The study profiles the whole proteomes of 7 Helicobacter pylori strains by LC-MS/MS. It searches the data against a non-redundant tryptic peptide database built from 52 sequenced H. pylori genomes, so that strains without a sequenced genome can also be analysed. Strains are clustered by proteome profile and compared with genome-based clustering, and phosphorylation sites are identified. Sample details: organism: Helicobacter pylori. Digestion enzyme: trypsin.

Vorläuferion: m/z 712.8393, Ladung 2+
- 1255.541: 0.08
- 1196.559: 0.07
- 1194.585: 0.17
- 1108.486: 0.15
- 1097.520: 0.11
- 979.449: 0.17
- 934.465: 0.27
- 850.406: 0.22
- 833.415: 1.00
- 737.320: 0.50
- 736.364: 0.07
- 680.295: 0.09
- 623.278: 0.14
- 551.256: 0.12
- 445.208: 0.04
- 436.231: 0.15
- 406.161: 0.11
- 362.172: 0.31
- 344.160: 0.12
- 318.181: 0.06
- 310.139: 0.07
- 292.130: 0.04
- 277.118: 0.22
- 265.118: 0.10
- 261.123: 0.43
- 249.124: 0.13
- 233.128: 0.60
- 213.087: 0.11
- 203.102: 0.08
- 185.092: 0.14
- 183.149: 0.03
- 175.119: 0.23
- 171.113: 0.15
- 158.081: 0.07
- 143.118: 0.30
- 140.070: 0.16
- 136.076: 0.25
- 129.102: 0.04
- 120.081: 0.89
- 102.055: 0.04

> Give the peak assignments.
175.12 → y1 +R
623.28 → y4 +WMM
736.36 → y5 +I
833.42 → y6 +P
934.47 → y7 +T
1097.52 → y8 +Y
1194.59 → y9 +P
213.09 → b2-H2O
310.14 → b3-H2O
102.06 → a1
203.10 → a2
344.16 → TPY-H2O internal
362.17 → TPY internal
136.08 → imm(Y)

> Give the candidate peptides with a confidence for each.
ETPYTPIWMMR, probability 99%